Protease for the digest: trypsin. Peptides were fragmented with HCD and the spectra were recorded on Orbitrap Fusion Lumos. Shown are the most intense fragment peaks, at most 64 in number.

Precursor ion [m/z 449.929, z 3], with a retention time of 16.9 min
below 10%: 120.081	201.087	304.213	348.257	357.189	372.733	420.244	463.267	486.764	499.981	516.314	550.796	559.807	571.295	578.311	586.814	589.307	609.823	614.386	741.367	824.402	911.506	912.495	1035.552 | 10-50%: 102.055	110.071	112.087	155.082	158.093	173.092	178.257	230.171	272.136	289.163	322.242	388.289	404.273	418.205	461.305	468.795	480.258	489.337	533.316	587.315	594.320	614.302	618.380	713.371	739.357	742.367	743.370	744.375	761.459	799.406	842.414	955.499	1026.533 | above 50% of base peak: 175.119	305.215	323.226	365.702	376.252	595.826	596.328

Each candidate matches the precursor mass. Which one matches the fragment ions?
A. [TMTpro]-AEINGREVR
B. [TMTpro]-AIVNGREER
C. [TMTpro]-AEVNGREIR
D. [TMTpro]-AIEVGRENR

Answer: D
Looking at matched b and y ions, we get 5 for A, 5 for B, 3 for C and 8 for D.

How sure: 0.99
Peak identities:
175.119 y(1)
289.163 y(2)
418.205 y(3)
365.702 y(6) 2+
486.764 y(8) 2+
376.252 b(1)
489.337 b(2)
618.380 b(3)
158.093 y(1)-NH3
272.136 y(2)-NH3
614.302 y(5)-NH3
713.371 y(6)-NH3
357.189 y(6)-NH3 2+
842.414 y(7)-NH3
955.499 y(8)-NH3
348.257 a(1)
102.055 E immonium
112.087 R-NH3 immonium
305.215 whole tag